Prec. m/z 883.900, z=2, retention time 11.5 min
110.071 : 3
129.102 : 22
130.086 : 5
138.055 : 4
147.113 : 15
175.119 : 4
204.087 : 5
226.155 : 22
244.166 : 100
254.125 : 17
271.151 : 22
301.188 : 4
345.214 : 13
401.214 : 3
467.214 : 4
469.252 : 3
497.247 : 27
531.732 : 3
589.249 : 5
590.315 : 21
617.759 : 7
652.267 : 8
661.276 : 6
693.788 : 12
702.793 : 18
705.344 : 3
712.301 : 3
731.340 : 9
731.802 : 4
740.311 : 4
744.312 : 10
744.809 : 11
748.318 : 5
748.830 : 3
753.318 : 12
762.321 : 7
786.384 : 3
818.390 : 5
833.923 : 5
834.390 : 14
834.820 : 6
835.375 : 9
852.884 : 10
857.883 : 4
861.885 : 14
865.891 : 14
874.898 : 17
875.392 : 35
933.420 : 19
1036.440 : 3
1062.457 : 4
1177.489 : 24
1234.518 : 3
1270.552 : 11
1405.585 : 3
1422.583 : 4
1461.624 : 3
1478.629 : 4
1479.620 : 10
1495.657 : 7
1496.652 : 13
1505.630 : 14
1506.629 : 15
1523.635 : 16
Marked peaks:
| m/z | ion |
|---|---|
| 147.113 | y1 +K |
| 244.166 | y2 +P |
| 345.214 | y3 +T |
| 590.315 | y6 +GST |
| 705.344 | y7 +N(+0.98) |
| 834.390 | y8 +E |
| 1036.440 | y10 +SD |
| 1270.552 | y12 +PH |
| 1496.652 | y14 +PE |
| 748.830 | y14^2+ |
| 271.151 | b2 +NR |
| 497.247 | b4 +PE |
| 818.390 | b7 +PHS |
| 933.420 | b8 +D |
| 467.214 | b8^2+ |
| 1062.457 | b9 +E |
| 531.732 | b9^2+ |
| 1177.489 | b10 +N(+0.98) |
| 589.249 | b10^2+ |
| 1234.518 | b11 +G |
| 617.759 | b11^2+ |
| 661.276 | b12^2+ +S |
| 1422.583 | b13 +T |
| 1523.635 | b14 +T |
| 762.321 | b14^2+ |
| 129.102 | y1-H2O |
| 130.086 | y1-NH3 |
| 226.155 | y2-H2O |
| 1478.629 | y14-H2O |
| 1479.620 | y14-NH3 |
| 740.311 | y14-NH3^2+ |
| 254.125 | b2-NH3 |
| 652.267 | b12-H2O^2+ |
| 702.793 | b13-H2O^2+ |
| 1505.630 | b14-H2O |
| 753.318 | b14-H2O^2+ |
| 469.252 | a4 |
| 874.898 | p-H2O^2+ |
| 875.392 | p-NH3^2+ |
| 110.071 | immonium H |
| 1506.629 | b14-H2O M+1 |
Best match: NRPEPHSDEN(+0.98)GSTTPK - near certain, 99%
Theoretical neutral mass: 1765.7867 Da
Share of listed intensity explained: 79%
Backbone bonds with an ion: 12 of 15
From protein: CCAAT/enhancer-binding protein zeta (CEBPZ, Q03701)
Species: Homo sapiens
Neutral mass: 1765.785 Da
Order not shown by the fragments: N1-R2, P3-E4, P5-H6

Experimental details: This one is from Homo sapiens. Sample conditions: run type: fraction series; strain: MHCC97H; material: cells; health: hepatocellular carcinoma; method: Q Exactive, data-dependent LC-MS/MS. Dissociation method: HCD.